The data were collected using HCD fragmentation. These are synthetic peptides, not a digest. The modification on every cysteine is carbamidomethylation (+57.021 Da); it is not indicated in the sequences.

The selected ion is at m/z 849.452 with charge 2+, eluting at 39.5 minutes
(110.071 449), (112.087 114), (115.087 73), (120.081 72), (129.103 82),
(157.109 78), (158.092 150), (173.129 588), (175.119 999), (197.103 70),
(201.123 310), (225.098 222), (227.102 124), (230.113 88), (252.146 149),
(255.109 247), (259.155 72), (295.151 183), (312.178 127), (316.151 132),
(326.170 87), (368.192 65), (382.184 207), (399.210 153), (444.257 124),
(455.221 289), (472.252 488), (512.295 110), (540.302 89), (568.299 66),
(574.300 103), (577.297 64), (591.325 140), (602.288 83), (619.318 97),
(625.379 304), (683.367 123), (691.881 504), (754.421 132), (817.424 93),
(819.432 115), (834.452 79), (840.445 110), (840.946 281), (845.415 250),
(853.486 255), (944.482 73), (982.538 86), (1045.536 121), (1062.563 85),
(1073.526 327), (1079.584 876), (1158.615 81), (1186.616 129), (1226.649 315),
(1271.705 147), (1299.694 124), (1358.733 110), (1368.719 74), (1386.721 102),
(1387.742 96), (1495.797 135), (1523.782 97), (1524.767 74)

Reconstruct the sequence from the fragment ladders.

Precursor m/z = 849.452, charge = 2+, neutral mass = 1696.889 Da.

The y series goes from the C-terminus, and its starting value is water plus a proton (19.018):
y1 175.119: +156.101 = R
y2 312.178: +137.059 = H
y3 399.210: +87.032 = S
y4 512.295: +113.085 = L/I
y5 625.379: +113.084 = L/I
y6 754.421: +129.042 = E
y7 853.486: +99.065 = V
y8 982.538: +129.052 = E
y9 1079.584: +97.046 = P
y10 1226.649: +147.065 = F
Gap from the last y ion to MH+: 471.25 = a gap (residues unknown)

The b ions, taken from the N-terminus, build up from a proton (1.007):
b2 201.123: +200.116 = a mass that would fit L/I + S, or T + V
b3 316.151: +115.028 = D
b4 472.252: +156.101 = R
b5 619.318: +147.066 = F
b7 845.415: +226.097 = a mass that would fit E + P
b8 944.482: +99.067 = V
b9 1073.526: +129.044 = E
b10 1186.616: +113.090 = L/I
b11 1299.694: +113.078 = L/I
b12 1386.721: +87.027 = S
b13 1523.782: +137.061 = H
(MH+ - H2O) less the final b ion: 156.10 = R

What the steps support is (200.116 Da)DRFPEVELLSHR; they leave the rest open. Mass does not tell L from I, so L stands for either.

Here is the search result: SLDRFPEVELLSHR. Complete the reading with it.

200.116 = SL (calculated 200.116)
Its calculated mass is 1696.890 Da, and the precursor gives 1696.889.

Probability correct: 99%
Fragment assignments: 110.071: imm H, 112.087: imm R-NH3, 120.081: imm F, 157.109: y1-H2O, 158.092: y1-NH3, 173.129: a2, 175.119: y1, 197.103: internal-SH-CO, 201.123: b2, 225.098: internal-SH, 227.102: internal-PE, 295.151: y2-NH3, 312.178: y2, 316.151: b3, 326.170: internal-PEV, 382.184: y3-NH3, 399.210: y3, 444.257: a4, 455.221: b4-NH3, 472.252: b4, 512.295: y4, 568.299: internal-PEVEL, 591.325: a5, 602.288: b5-NH3, 619.318: b5, 625.379: y5, 683.367: y11-NH3^2+, 691.881: y11^2+, 754.421: y6, 817.424: a7, 840.445: precursor-H2O^2+, 840.946: precursor-NH3^2+, 845.415: b7, 853.486: y7, 944.482: b8, 982.538: y8, 1045.536: a9, 1062.563: y9-NH3, 1073.526: b9, 1079.584: y9, 1158.615: a10, 1186.616: b10, 1226.649: y10, 1271.705: a11, 1299.694: b11, 1358.733: a12, 1368.719: b12-H2O, 1386.721: b12, 1495.797: a13, 1523.782: b13